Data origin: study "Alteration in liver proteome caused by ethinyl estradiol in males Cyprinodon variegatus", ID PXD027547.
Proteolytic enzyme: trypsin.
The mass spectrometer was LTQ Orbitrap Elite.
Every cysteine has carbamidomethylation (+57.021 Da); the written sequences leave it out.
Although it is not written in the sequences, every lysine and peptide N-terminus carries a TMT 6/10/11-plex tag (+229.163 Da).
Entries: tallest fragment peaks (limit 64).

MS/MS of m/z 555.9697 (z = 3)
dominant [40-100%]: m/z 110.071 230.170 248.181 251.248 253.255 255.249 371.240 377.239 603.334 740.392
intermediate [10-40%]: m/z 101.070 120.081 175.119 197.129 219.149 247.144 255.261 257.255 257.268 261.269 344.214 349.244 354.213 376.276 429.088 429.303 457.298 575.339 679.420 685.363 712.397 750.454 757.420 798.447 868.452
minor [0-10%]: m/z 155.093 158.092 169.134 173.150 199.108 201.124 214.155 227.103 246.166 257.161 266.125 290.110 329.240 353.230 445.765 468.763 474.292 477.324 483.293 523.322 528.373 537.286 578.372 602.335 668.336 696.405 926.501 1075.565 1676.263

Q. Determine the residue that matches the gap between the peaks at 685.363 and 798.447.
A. With a residue mass of 113.084, leucine or isoleucine (L/I) matches the gap of 113.084.

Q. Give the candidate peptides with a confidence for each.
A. FPEHQLQADPVR (99%)

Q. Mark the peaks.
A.
mz,ion
175.119,y1
371.240,y3
685.363,y6
798.447,y7
926.501,y8
377.239,b1
474.292,b2
603.334,b3
740.392,b4
868.452,b5
158.092,y1-NH3
257.161,y2-NH3
353.230,y3-H2O
354.213,y3-NH3
668.336,y6-NH3
349.244,a1
575.339,a3
712.397,a4
169.134,internal PV-CO
197.129,internal PV
199.108,internal PE-CO
227.103,internal PE
266.125,internal HQ
101.070,Imm-Q
110.071,Imm-H
120.081,Imm-F
230.170,cleaved tag